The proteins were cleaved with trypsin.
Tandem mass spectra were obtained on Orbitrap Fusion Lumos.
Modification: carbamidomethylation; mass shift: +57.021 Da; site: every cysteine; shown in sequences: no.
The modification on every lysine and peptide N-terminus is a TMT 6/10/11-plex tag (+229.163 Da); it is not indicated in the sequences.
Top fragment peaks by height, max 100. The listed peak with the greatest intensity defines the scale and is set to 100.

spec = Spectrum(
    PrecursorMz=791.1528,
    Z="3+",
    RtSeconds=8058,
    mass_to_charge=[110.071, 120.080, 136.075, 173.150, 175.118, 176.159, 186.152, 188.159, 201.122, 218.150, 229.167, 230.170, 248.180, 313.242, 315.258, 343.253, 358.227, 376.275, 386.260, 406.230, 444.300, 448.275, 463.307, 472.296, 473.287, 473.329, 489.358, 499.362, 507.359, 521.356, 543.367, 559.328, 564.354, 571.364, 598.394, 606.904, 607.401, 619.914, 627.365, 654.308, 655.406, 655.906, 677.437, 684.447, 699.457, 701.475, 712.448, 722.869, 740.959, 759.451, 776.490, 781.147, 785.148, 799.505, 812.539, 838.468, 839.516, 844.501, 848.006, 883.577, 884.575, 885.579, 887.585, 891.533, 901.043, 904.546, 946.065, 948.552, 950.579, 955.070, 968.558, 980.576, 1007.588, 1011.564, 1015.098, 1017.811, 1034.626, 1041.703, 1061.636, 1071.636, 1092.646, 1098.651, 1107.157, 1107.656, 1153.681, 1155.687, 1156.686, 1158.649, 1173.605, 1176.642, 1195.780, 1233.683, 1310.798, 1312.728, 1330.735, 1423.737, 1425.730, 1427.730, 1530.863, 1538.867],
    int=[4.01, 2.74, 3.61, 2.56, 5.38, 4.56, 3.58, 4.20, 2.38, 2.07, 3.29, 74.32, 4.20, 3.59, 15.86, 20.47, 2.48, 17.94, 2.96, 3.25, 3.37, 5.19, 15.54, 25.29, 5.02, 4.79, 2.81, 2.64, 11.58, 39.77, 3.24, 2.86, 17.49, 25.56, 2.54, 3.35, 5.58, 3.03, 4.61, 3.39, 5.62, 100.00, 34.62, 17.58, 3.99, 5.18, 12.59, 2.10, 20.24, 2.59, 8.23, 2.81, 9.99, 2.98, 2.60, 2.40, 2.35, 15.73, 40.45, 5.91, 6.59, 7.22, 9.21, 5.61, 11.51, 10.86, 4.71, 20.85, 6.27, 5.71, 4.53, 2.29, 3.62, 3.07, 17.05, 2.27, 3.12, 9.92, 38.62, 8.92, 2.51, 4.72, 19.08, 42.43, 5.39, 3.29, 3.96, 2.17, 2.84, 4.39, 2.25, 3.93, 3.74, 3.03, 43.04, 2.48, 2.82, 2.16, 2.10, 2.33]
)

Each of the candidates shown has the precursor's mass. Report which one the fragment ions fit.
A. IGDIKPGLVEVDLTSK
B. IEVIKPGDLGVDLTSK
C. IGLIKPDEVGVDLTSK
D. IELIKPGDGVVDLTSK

Option B. Ion types: b and y; matched: 11 for A, 28 for B, 15 for C and 13 for D.

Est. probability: 99%
What each peak is:
ion	m/z
y1+	376.28
y2+	463.31
y3+	564.35
y4+	677.44
y6+	891.53
y7+	948.55
y8+	1061.64
y10+	1233.68
y11+	1330.74
y12++	844.50
y13++	901.04
y14++	950.58
y15++	1015.10
b1+	343.25
b2+	472.30
b3+	571.36
b4+	684.45
b5+	1041.70
b5++	521.36
b7+	1195.78
b7++	598.39
b8+	1310.80
b8++	655.91
b9++	712.45
b10++	740.96
b12++	848.01
b13++	904.55
b14++	955.07
y9-H2O+	1158.65
y11-H2O+	1312.73
b14-H2O++	946.07
a1+	315.26
a2+	444.30
a3+	543.37
prec-H2O+++	785.15
internal KPGD	627.37
internal EVIK	699.46
whole tag	230.17